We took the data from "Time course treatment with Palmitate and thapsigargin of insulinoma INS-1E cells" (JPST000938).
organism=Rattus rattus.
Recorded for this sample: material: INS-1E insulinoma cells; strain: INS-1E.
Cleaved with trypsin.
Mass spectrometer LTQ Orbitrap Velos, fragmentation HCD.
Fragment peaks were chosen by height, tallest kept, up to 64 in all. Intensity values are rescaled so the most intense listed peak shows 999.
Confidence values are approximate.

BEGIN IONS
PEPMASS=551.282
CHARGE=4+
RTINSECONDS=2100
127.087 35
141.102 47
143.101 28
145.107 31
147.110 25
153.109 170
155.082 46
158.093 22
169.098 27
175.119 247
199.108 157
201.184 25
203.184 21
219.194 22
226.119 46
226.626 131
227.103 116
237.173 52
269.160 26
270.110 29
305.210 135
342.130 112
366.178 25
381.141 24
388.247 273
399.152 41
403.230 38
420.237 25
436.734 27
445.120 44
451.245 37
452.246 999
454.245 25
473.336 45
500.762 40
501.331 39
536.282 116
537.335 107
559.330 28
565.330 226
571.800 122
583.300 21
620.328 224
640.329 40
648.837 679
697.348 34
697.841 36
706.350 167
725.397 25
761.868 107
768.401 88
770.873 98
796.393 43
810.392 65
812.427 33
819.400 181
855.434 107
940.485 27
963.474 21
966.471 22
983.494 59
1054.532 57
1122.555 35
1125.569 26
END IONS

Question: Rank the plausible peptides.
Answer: [iTRAQ8plex]-M[Oxidation]IPEDGPAAQSPERVER, probability 0.99

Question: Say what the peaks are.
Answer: 175.119 -> y1 +R, 403.230 -> y3 +VE, 559.330 -> y4 +R, 436.734 -> y7(2+) +SPE, 500.762 -> y8(2+) +Q, 536.282 -> y9(2+) +A, 571.800 -> y10(2+) +A, 620.328 -> y11(2+) +P, 648.837 -> y12(2+) +G, 706.350 -> y13(2+) +D, 770.873 -> y14(2+) +E, 819.400 -> y15(2+) +P, 452.246 -> b1 +[iTRAQ8plex]-M[Oxidation], 565.330 -> b2 +I, 963.474 -> b6, 158.093 -> y1-17, 768.401 -> y6-17, 855.434 -> y7-17, 983.494 -> y8-17, 1054.532 -> y9-17, 1125.569 -> y10-17, 640.329 -> y12-17(2+), 697.348 -> y13-18(2+), 697.841 -> y13-17(2+), 761.868 -> y14-18(2+), 810.392 -> y15-18(2+), 501.331 -> b2-64, 537.335 -> a2, 127.087 -> int GP-28, 141.102 -> int PA-28, 155.082 -> int GP, 169.098 -> int PA, 199.108 -> int PE-28, 226.119 -> int GPA, 227.103 -> int PE, 270.110 -> int DGP, 342.130 -> int PED, 399.152 -> int PEDG, 305.210 -> whole tag

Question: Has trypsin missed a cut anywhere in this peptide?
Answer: The missed-cleavage count is 1, with no cut after R14.

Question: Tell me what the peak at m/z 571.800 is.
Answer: Ion: y10(2+). m/z: 571.800. Corresponds to the last 10 residues (AAQSPERVER), charge 2+.